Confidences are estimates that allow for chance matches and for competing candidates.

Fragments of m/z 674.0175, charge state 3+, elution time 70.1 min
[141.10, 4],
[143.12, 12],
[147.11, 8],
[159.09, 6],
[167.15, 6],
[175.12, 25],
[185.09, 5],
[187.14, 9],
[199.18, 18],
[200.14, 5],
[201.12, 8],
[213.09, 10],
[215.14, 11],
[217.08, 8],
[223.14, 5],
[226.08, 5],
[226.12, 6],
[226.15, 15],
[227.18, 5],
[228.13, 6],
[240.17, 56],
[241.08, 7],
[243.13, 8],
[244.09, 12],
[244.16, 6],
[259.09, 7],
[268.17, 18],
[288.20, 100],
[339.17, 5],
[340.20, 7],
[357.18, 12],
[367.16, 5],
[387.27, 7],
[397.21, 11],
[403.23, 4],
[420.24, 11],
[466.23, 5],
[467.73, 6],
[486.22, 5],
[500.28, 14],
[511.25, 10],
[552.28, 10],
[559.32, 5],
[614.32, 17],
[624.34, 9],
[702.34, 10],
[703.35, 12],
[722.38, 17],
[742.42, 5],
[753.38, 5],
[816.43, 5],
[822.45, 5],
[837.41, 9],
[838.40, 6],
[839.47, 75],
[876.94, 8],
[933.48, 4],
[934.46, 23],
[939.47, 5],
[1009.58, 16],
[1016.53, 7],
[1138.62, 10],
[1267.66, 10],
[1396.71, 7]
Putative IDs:
1. (cam)-PLENLEEEGLPKNPDLR [85%]
2. none of these [15%]
PTMs: carbamidomethylation on the N-terminus | Molecular formula: C87H142N24O31 | Theoretical neutral mass: 2019.0273 Da | Explained intensity: 69% | Backbone bonds with an ion: 15 of 16 | Order not shown by the fragments: G9-L10
Assignments:
  175.12 y1
  185.09 internal PD-CO
  200.14 internal NL-CO
  213.09 internal PD
  226.08 internal EN-H2O
  226.15 internal PK
  228.13 internal NL
  240.17 a2
  241.08 internal EE-H2O
  244.09 internal EN
  259.09 internal EE
  268.17 b2
  288.20 y2
  339.17 internal LEN-H2O
  340.20 internal PKN
  357.18 internal LEN
  397.21 b3
  403.23 y3
  420.24 y7²⁺
  486.22 internal ENLE
  500.28 y4
  511.25 b4
  552.28 internal PKNPD
  614.32 y5
  624.34 b5
  742.42 y6
  753.38 b6
  822.45 y7-NH3
  839.47 y7
  876.94 y15²⁺
  933.48 y16²⁺
  1009.58 y9
  1138.62 y10
  1267.66 y11
  1396.71 y12

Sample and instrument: The sample was obtained from Homo sapiens. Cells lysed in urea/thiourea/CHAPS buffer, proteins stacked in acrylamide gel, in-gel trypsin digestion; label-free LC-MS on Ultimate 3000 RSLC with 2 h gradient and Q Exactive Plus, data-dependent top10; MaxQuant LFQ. Sample conditions: strain: UM-UC-3; material: cultured cells; genotype: empty vector control; health: urothelial carcinoma; medium: DMEM GlutaMAX with 10% fetal calf serum. The sample was digested using trypsin. Fragmentation technique: HCD.